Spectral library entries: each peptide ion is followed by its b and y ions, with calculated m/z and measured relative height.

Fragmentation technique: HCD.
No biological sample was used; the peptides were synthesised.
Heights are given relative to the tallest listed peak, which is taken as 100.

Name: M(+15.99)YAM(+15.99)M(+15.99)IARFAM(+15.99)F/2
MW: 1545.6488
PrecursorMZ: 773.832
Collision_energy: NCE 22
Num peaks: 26
166.086 4 y1
311.106 24 b2
313.122 54 y2
382.143 21 b3
384.159 13 y3
508.722 3 b8++
529.179 9 b4
531.227 12 y4
582.256 11 b9++
583.264 3 y9++
617.775 29 b10++
618.782 10 y10++
676.214 5 b5
687.328 31 y5
691.292 100 b11++
700.314 6 y11++
758.365 31 y6
789.298 12 b6
860.335 13 b7
871.449 14 y7
1016.436 16 b8
1018.485 13 y8
1163.505 12 b9
1165.520 22 y9
1234.542 34 b10
1236.557 24 y10

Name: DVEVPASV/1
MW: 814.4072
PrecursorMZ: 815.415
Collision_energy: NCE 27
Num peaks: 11
205.118 6 y2
215.103 12 b2
276.155 2 y3
344.145 43 b3
373.208 100 y4
443.214 9 b4
472.277 5 y5
540.266 1 b5
601.319 1 y6
611.304 1 b6
698.336 1 b7

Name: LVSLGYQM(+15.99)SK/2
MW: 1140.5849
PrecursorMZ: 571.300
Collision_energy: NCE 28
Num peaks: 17
147.113 2 y1
213.160 54 b2
234.145 3 y2
300.192 20 b3
365.165 1 y6++
381.180 6 y3
413.276 1 b4
421.707 5 y7++
465.223 8 y8++
470.297 1 b5
509.239 7 y4
514.758 3 y9++
672.302 11 y5
729.324 61 y6
842.408 15 y7
929.440 100 y8
1028.508 4 y9